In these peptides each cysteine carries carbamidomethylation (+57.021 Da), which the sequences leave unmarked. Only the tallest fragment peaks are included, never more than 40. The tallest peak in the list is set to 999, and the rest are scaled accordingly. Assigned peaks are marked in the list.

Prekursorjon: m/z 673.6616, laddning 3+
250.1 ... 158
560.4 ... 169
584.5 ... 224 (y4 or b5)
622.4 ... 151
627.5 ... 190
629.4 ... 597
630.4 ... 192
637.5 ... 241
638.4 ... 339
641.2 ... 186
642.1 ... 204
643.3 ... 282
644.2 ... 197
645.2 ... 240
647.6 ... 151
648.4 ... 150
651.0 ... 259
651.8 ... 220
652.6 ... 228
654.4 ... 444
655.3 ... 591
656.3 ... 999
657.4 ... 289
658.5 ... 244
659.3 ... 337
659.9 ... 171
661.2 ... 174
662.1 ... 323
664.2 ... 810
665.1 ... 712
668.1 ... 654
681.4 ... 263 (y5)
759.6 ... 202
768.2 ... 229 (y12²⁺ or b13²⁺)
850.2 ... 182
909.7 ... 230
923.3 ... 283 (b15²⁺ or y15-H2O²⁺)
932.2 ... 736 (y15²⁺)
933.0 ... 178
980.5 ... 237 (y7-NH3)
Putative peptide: RPACVTSYSCRPVYFR - 0.70

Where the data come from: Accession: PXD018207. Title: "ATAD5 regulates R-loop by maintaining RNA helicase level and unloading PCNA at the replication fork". The sample was prepared from Homo sapiens. Sample details: strain: HEK293T; material: nuclear extract; extract: Strep-Tactin pull-down. Digestion of the proteins employed trypsin. Spectra were recorded on Orbitrap Fusion Lumos using CID fragmentation. Fragment tolerance: 0.5 m/z.